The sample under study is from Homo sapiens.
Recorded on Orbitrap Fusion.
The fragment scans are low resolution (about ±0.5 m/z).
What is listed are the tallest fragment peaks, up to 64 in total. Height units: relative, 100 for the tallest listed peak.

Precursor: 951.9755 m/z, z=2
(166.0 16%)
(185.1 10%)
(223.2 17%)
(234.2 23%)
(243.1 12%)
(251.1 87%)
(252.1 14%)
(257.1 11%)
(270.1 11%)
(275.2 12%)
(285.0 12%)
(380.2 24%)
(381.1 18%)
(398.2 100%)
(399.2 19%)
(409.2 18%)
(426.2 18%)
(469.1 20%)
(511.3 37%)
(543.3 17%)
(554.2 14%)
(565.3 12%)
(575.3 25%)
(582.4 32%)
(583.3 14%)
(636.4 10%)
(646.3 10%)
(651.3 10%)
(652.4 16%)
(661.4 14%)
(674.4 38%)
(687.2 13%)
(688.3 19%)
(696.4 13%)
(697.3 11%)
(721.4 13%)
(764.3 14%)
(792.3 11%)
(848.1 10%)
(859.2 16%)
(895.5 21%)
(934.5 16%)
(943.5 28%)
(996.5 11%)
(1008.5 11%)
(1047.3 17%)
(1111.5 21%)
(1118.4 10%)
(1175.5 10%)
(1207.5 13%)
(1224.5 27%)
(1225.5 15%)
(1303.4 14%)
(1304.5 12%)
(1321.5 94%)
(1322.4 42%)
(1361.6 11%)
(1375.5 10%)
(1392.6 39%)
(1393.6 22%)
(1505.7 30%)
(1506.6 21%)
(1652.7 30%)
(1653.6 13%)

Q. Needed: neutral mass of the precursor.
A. 1901.936 Da, found by subtracting 1.00728 from the m/z and multiplying the difference by 2.

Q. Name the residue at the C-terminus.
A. That is lysine (K).

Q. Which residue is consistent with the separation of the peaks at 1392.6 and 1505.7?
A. The spacing of 113.1 matches leucine or isoleucine (L/I), whose residue mass is 113.1.

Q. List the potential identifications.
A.
- ADLQNHLDTAQNALQDK[Label:13C(6)15N(2)]: very strong, 99%

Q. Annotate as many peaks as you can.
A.
- 270.1: y2 +DK[Label:13C(6)15N(2)]
- 398.2: y3 +Q
- 511.3: y4 +L
- 582.4: y5 +A
- 696.4: y6 +N
- 895.5: y8 +AQ
- 996.5: y9 +T
- 1111.5: y10 +D
- 1224.5: y11 +L
- 1361.6: y12 +H
- 792.3: b7
- 1008.5: b9 +DT
- 1207.5: b11 +AQ
- 1321.5: b12 +N
- 1392.6: b13 +A
- 1505.7: b14 +L
- 380.2: y3-18
- 565.3: y5-17
- 1303.4: b12-18
- 1375.5: b13-17
- 651.3: a6
- 764.3: a7
- 399.2: y3 M+1
- 583.3: y5 M+1
- 1225.5: y11 M+1
- 1304.5: b12-18 M+1
- 1322.4: b12 M+1
- 1393.6: b13 M+1
- 1506.6: b14 M+1

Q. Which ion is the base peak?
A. m/z 398.2 represents y3, namely the last 3 residues (QDK), charge 1+.

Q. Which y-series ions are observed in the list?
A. y2, y3, y4, y5, y6, y8, y9, y10, y11 and y12.

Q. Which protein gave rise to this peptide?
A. Early endosome antigen 1 (EEA1, Q15075), residues 663 to 679.